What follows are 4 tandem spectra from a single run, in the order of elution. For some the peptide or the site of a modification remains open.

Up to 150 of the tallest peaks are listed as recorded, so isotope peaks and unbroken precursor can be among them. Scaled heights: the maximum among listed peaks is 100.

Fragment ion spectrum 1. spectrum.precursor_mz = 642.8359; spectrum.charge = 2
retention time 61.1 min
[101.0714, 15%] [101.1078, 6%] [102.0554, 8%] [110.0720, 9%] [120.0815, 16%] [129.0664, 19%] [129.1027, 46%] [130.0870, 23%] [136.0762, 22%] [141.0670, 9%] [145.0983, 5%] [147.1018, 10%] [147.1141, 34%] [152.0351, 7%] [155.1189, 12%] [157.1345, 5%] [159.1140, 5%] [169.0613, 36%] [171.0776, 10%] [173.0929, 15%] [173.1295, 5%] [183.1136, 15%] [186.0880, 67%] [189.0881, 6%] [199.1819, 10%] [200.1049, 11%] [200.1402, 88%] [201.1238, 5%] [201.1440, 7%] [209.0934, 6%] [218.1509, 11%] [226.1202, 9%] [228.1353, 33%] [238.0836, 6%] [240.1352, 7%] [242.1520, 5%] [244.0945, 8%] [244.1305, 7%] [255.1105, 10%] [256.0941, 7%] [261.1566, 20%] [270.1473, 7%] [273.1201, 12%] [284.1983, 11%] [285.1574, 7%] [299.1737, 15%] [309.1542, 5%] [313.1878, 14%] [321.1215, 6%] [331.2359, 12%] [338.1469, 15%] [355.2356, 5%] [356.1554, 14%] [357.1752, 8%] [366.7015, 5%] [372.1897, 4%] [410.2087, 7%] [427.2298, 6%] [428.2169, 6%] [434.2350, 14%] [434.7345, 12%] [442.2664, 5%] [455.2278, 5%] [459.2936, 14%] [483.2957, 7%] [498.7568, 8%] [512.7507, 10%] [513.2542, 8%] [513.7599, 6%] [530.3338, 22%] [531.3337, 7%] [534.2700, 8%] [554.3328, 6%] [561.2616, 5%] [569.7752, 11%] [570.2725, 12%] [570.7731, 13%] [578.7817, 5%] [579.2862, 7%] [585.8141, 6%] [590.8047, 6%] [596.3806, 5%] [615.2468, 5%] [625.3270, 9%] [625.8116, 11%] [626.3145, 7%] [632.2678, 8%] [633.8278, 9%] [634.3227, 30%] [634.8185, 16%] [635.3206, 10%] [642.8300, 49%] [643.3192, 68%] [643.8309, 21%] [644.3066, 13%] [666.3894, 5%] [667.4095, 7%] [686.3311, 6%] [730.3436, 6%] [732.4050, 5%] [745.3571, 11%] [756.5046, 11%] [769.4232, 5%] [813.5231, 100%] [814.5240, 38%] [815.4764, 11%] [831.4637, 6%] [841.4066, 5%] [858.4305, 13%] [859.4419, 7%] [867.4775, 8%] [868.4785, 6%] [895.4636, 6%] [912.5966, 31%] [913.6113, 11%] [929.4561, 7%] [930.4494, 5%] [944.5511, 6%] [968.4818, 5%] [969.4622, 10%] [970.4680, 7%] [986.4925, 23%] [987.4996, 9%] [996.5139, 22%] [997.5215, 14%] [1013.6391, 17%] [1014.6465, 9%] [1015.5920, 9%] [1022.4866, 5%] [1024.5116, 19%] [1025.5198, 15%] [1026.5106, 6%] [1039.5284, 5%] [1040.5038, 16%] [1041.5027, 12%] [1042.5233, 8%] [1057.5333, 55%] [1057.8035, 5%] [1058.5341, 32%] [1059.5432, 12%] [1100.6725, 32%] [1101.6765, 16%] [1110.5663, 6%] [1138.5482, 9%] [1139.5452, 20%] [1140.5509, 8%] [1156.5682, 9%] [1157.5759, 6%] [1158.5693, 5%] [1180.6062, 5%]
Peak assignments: 147.1141: y1+ +K; 261.1566: y2+ +N; 632.2678: y5+ +GYE[Cation:Na]; 745.3571: y6+ +L; 858.4305: y7+ +L; 986.4925: y8+ +Q; 1057.5333: y9+ +A; 585.8141: y10++ +L; 228.1353: b2+ +NL; 299.1737: b3+ +A; 427.2298: b4+ +Q; 1024.5116: b9+; 1138.5482: b10+ +N; 129.1027: y1-H2O+; 130.0870: y1-NH3+; 244.1305: y2-NH3+; 615.2468: y5-NH3+; 841.4066: y7-NH3+; 968.4818: y8-H2O+; 969.4622: y8-NH3+; 1039.5284: y9-H2O+; 1040.5038: y9-NH3+; 410.2087: b4-NH3+; 200.1402: a2+; 996.5139: a9+; 1110.5663: a10+; 633.8278: precursor-H2O++; 634.3227: precursor-NH3++; 642.8300: precursor++; 284.1983: internal LLG; 313.1878: internal LAQ; 355.2356: internal QLL; 101.0714: imm. Q; 101.1078: imm. K; 136.0762: imm. Y; 201.1440: a2+ isotope; 634.8185: precursor-NH3++ isotope; 635.3206: precursor-NH3++ 2nd isotope; 970.4680: y8-NH3+ isotope; 987.4996: y8+ isotope; 997.5215: a9+ isotope; 1025.5198: b9+ isotope; 1041.5027: y9-NH3+ isotope; 1058.5341: y9+ isotope; 1059.5432: y9+ 2nd isotope
Putative IDs:
1. NLAQLLGYENK and a sodium ion in place of a proton (+21.982 Da), position not fixed by the fragments (90%)

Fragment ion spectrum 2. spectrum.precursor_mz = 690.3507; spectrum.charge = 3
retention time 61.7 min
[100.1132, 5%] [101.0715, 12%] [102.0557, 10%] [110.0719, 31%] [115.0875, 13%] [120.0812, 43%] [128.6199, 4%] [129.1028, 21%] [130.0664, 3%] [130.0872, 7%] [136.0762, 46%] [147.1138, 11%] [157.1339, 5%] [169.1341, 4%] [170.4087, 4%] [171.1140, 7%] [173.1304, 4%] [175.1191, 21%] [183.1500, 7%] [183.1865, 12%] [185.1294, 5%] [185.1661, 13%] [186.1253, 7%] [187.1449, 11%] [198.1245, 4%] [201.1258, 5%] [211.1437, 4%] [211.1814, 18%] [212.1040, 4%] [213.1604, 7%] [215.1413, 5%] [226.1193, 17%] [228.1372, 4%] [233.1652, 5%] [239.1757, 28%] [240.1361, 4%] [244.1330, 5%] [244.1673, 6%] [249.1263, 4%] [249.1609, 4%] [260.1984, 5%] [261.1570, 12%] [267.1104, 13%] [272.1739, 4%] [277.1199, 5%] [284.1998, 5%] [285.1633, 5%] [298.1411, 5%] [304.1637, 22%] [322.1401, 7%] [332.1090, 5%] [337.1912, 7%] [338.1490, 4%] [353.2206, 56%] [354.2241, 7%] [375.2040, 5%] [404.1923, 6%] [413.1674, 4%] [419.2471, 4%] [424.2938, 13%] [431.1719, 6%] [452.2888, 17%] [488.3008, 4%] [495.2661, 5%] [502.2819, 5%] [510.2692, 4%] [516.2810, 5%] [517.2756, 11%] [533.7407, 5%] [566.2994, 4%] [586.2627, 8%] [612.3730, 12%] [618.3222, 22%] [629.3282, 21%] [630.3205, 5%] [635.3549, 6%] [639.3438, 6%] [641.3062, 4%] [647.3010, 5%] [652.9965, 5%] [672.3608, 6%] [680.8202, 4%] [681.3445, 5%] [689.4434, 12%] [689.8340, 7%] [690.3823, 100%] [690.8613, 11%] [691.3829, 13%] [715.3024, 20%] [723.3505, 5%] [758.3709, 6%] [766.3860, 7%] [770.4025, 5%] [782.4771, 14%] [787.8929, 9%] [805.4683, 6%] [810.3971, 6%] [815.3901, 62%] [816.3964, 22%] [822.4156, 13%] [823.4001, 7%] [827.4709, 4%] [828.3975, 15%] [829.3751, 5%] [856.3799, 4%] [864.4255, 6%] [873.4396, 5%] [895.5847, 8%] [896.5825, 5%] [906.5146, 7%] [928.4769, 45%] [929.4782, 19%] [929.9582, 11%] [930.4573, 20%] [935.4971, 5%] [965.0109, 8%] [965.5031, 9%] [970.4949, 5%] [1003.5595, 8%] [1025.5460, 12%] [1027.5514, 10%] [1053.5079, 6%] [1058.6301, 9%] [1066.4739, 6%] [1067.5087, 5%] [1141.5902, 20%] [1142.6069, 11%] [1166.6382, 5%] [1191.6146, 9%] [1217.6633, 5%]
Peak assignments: 147.1138: y1+ +K; 261.1570: y2+ +N; 375.2040: y3+ +N; 635.3549: y5+ +FI; 805.4683: y7+ +GL; 906.5146: y8+ +T; 1003.5595: y9+ +P; 502.2819: y9++; 723.3505: y12++ +YE[Cation:Na]Q; 787.8929: y13++ +E; 929.9582: y16++ +NGL; 211.1437: b2+ +LP; 1066.4739: b9+; 129.1028: y1-H2O+; 130.0872: y1-NH3+; 244.1330: y2-NH3+; 618.3222: y5-NH3+; 864.4255: y15-NH3++; 183.1500: a2+; 101.0715: imm. Q; 102.0557: imm. E; 120.0812: imm. F; 136.0762: imm. Y; 930.4573: y16++ isotope
Putative IDs:
1. LPNGLEYEQPTGLFINNK with a sodium ion in place of a proton (+21.982 Da) (unlocalised) (75%)

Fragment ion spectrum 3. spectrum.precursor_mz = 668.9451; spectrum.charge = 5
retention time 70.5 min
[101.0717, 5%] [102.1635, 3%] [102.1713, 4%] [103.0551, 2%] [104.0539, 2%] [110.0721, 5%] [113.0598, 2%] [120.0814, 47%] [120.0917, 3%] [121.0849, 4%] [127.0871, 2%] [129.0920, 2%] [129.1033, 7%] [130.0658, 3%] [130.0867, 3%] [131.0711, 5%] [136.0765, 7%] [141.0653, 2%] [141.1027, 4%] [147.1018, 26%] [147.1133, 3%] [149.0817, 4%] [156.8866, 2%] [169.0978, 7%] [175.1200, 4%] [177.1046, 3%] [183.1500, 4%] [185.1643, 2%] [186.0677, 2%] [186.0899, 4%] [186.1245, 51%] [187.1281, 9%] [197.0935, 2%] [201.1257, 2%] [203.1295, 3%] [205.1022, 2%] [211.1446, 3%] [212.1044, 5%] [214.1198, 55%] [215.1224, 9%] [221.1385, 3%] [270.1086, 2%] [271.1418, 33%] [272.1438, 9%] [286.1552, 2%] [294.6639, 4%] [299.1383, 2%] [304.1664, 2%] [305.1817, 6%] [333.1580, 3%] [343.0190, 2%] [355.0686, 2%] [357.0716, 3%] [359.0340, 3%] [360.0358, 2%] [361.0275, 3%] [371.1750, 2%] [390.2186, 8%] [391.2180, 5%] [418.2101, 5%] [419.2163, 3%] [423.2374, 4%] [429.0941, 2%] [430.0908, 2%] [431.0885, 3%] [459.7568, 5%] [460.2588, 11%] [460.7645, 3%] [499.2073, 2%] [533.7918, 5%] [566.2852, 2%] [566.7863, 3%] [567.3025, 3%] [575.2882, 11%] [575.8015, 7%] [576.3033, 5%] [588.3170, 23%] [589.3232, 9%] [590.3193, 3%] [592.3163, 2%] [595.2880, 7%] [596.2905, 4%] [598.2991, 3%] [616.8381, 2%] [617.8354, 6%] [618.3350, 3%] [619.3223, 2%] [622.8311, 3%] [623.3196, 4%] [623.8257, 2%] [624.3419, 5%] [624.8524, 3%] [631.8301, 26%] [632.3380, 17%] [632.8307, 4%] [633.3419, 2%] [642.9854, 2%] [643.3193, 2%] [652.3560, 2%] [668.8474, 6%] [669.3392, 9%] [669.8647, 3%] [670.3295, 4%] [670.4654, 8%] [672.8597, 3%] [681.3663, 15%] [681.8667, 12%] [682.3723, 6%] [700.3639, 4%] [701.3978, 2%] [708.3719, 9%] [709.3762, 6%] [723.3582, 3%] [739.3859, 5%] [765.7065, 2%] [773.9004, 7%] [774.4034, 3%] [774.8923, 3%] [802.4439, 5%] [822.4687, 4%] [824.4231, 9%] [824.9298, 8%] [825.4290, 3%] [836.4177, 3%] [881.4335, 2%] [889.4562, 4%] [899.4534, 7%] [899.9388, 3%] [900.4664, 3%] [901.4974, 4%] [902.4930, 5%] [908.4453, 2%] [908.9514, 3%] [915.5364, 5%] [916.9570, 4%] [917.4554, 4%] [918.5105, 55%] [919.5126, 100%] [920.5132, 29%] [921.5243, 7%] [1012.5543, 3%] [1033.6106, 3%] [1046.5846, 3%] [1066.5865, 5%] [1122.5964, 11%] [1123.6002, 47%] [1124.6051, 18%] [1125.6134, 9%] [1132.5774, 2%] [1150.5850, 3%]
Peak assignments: 147.1133: y1+ +K; 305.1817: y3+ +SA; 588.3170: y5+ +PW; 294.6639: y5++; 701.3978: y6+ +I; 802.4439: y7+ +T; 915.5364: y8+ +L; 1046.5846: y9+ +M; 592.3163: y10++ +H; 700.3639: y12++ +TD; 773.9004: y13++ +F; 824.4231: y14++ +T; 916.9570: y16++ +GQ; 212.1044: b2+ +NP; 299.1383: b3+ +S; 214.1198: b4++ +K; 575.2882: b10++; 631.8301: b11++ +L; 681.3663: b12++ +V; 765.7065: b20+++; 129.1033: y1-H2O+; 130.0867: y1-NH3+; 201.1257: y2-NH3+; 908.4453: y16-NH3++; 566.2852: b10-H2O++; 566.7863: b10-NH3++; 622.8311: b11-H2O++; 623.3196: b11-NH3++; 672.8597: b12-NH3++; 774.8923: b14-NH3++; 889.4562: b16-NH3++; 271.1418: a3+; 304.1664: internal VFG; 333.1580: internal FGQ; 371.1750: internal PWS; 101.0717: imm. Q; 104.0539: imm. M; 110.0721: imm. H; 120.0814: imm. F; 121.0849: imm. F isotope; 272.1438: a3+ isotope; 589.3232: y5+ isotope; 623.8257: b11-NH3++ isotope; 681.8667: b12++ isotope; 682.3723: b12++ 2nd isotope; 774.4034: y13++ isotope; 824.9298: y14++ isotope; 825.4290: y14++ 2nd isotope; 908.9514: y16-NH3++ isotope; 917.4554: y16++ isotope
Putative IDs:
1. NPSKPRPNEELVFGQTFTDHMLTIPWSAK (99%)

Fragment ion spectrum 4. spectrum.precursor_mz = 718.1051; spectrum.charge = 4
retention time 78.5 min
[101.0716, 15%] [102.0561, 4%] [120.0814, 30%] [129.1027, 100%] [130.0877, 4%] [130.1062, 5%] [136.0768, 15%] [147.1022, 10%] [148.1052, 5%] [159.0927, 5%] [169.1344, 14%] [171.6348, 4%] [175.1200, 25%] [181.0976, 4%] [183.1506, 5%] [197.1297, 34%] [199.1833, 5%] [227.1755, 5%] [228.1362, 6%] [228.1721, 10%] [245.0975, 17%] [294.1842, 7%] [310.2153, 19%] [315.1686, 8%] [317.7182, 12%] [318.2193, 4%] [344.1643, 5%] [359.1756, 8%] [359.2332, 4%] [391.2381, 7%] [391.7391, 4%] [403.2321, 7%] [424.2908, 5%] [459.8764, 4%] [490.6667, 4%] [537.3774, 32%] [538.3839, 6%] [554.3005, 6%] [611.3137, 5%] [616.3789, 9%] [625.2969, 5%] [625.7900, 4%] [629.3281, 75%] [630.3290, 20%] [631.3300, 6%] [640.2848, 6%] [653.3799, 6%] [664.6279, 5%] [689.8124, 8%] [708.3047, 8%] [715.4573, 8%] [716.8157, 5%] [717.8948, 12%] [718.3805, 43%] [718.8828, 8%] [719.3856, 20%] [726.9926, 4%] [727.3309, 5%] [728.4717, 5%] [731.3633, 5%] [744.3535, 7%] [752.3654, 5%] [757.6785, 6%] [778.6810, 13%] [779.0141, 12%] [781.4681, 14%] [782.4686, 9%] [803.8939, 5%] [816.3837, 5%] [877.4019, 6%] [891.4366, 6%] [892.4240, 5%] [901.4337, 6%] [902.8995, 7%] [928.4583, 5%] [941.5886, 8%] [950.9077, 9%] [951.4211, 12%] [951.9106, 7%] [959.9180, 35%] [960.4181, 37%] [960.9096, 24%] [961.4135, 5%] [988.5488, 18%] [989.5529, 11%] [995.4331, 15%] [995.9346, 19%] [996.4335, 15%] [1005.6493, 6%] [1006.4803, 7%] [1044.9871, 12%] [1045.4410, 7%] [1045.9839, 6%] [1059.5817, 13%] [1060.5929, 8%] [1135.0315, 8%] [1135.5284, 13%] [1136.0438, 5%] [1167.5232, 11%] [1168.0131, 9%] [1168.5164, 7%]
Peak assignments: 175.1200: y1+ +R; 403.2321: y3+ +VE; 629.3281: y5+ +PE; 315.1686: y5++; 744.3535: y6+ +D; 891.4366: y7+ +F; 902.8995: y15++; 959.9180: y17++ +GG; 995.4331: y18++ +A; 228.1721: b2+ +KV; 424.2908: b4+ +PV; 537.3774: b5+ +L; 317.7182: b6++ +P; 781.4681: b7+ +M[Oxidation]; 391.2381: b7++; 611.3137: y5-H2O+; 950.9077: y17-H2O++; 228.1362: internal VAG; 310.2153: internal PVL; 344.1643: internal PM[Oxidation]V; 554.3005: internal PVLPM[Oxidation]; 102.0561: imm. E; 120.0814: imm. F; 318.2193: b6++ isotope; 391.7391: b7++ isotope; 538.3839: b5+ isotope; 630.3290: y5+ isotope; 631.3300: y5+ 2nd isotope; 782.4686: b7+ isotope; 960.4181: y17++ isotope; 995.9346: y18++ isotope; 996.4335: y18++ 2nd isotope
Putative IDs:
1. KVPVLPM[Oxidation]VAGGSGLDEFINFDPEVER, carrying a potassium ion in place of a proton (+37.956 Da) at an undetermined site (90%)

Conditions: The analysed material came from Saccharomyces cerevisiae. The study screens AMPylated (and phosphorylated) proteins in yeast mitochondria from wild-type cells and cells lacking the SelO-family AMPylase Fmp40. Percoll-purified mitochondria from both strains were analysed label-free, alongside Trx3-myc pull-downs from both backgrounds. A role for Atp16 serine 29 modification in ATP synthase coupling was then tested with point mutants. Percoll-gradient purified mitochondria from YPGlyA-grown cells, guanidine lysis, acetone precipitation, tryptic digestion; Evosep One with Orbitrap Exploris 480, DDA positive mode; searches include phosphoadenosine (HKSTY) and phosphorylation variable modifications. Experimental condition: material: mitochondria; genotype: fmp40 deletion; method: Orbitrap Exploris 480, DDA positive mode. Digestion was done with trypsin. The fragmentation method was HCD.